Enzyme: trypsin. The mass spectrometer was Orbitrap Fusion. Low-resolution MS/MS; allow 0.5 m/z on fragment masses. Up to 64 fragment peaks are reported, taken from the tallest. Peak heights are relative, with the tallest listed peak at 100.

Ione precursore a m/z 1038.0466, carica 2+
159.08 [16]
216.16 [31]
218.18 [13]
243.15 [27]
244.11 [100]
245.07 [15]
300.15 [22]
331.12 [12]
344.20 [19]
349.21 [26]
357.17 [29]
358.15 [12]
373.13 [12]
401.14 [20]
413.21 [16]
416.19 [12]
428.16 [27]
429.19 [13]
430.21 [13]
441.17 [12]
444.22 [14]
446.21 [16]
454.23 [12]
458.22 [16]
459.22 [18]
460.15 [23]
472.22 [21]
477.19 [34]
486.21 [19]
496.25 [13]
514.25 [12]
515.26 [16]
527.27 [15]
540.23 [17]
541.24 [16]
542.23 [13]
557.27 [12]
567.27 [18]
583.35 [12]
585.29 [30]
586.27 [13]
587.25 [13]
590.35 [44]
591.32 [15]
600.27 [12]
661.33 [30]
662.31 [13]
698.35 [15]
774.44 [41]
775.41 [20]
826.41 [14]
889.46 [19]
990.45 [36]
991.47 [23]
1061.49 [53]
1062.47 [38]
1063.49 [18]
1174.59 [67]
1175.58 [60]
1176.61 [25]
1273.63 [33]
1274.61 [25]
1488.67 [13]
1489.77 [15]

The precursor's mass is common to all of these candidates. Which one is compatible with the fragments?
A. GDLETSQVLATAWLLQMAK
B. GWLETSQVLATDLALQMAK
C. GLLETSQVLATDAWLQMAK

B, namely GWLETSQVLATDLALQMAK.

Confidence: 0.99
Fragment matches: 159.08 imm. W | 216.16 a2 | 218.18 y2 | 244.11 b2 | 331.12 y3-H2O | 349.21 y3 | 357.17 b3 | 458.22 a4 | 459.22 y4-H2O | 460.15 y4-NH3 | 477.19 y4 | 486.21 b4 | 587.25 b5 | 590.35 y5 | 591.32 y5 isotope | 661.33 y6 | 662.31 y6 isotope | 774.44 y7 | 775.41 y7 isotope | 889.46 y8 | 990.45 y9 | 991.47 y9 isotope | 1061.49 y10 | 1062.47 y10 isotope | 1174.59 y11 | 1175.58 y11 isotope | 1273.63 y12 | 1274.61 y12 isotope | 1488.67 y14